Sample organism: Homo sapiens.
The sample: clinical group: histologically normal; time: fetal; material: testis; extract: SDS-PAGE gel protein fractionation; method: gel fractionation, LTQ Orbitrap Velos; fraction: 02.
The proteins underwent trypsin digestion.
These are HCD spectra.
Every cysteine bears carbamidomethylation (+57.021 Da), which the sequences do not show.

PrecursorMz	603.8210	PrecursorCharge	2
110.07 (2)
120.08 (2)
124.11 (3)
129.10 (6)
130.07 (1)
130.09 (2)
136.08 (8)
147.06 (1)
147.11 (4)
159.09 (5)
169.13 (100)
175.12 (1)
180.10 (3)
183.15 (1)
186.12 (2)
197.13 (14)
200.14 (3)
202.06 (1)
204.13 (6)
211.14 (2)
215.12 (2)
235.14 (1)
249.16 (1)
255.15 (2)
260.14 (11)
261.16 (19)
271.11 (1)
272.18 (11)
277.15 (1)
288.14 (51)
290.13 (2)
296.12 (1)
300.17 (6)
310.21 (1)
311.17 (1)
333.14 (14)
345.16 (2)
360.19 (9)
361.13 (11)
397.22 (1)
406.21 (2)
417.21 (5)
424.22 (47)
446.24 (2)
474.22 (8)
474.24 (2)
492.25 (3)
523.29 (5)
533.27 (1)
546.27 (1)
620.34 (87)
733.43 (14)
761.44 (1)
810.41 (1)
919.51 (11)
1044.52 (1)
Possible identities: {"[Carbamyl]-LMWIPVYGGK": "99%"}
Mods: carbamylation on the N-terminus | Molecular formula: C58H87N13O13S | Calculated mass: 1205.6267 Da | Error: +0.6 ppm | Intensity explained: 86% | Bonds covered: 8 of 9 | Taxon: Homo sapiens | Neutral mass: 1205.627 Da
Ions assigned:
129.10  a1
130.09  y1-17
136.08  immonium Y
147.11  y1
159.09  immonium W
169.13  int PV-28
183.15  int IP-28
186.12  y2-18
197.13  int PV
204.13  y2
211.14  int IP
260.14  a2
261.16  y3
272.18  int WI-28
288.14  b2
300.17  int WI
310.21  int IPV
360.19  int PVY
397.22  int WIP
406.21  y4-18
417.21  int PVYG
424.22  y4
474.22  b3
523.29  y5
620.34  y6
733.43  y7
919.51  y8